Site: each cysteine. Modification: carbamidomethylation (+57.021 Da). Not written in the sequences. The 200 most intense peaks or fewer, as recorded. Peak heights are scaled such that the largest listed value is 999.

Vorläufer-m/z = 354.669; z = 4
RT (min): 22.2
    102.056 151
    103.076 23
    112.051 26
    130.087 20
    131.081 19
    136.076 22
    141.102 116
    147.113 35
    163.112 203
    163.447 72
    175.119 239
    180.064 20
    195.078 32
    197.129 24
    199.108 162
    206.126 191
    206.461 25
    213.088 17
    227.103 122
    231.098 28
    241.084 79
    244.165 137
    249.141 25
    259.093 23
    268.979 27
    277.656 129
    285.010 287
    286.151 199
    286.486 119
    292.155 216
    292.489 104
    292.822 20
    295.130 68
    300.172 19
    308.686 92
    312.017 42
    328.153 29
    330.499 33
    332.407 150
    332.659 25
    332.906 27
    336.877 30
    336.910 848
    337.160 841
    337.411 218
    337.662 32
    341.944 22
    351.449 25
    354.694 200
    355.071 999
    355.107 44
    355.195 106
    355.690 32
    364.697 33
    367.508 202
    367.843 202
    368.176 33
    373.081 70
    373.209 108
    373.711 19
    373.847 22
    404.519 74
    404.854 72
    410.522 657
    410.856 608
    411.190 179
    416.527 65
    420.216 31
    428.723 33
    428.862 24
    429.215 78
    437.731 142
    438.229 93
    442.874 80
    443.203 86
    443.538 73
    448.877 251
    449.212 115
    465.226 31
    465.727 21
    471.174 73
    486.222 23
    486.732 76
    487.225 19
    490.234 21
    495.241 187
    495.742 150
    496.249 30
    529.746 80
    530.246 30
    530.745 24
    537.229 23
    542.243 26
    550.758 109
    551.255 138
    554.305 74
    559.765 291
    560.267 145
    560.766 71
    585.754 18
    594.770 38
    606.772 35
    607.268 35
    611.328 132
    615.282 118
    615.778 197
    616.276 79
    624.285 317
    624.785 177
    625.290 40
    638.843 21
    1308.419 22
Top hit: APEEDEEERRR
P(correct): 99%
PTMs: none | Intensity explained: 51% | Taxon: Homo sapiens | Order not fixed by the main ion series: none
Assigned peaks:
336.910 y10(4+)
337.160 y10(4+)+i
624.285 y9(2+)
559.765 y8(2+)
448.877 y10(3+)
175.119 y1
337.411 y10(4+)+2i
292.155 y6(3+)
163.112 y3(3+)
615.778 y9-NH3(2+)
206.126 y4(3+)
495.241 y7(2+)
624.785 y9(2+)+i
102.056 Imm-E
495.742 y7(2+)+i
560.267 y8(2+)+i
437.731 y6(2+)
551.255 y8-NH3(2+)
244.165 y3(2+)
615.282 y9-H2O(2+)
141.102 a2
449.212 y10(3+)+i
550.758 y8-H2O(2+)
373.209 y5(2+)
292.489 y6(3+)+i
438.229 y6(2+)+i
308.686 y4(2+)
616.276 y9-NH3(2+)+i
429.215 y6-NH3(2+)
486.732 y7-NH3(2+)
471.174 int(PEED)
163.447 y3(3+)+i
560.766 y8(2+)+2i
416.527 y9(3+)
625.290 y9(2+)+2i
364.697 y5-NH3(2+)
330.499 y7(3+)
428.723 y6-H2O(2+)
337.662 y10(4+)+3i
249.141 y5(3+)
206.461 y4(3+)+i
292.822 y6(3+)+2i
300.172 y4-NH3(2+)
373.711 y5(2+)+i

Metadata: Organism(s): Homo sapiens. Sample details: material: colorectal tissue, microdissected cells (FFPE); clinical group: adenoma. The proteins had been digested by trypsin. Fragment ions were generated by HCD.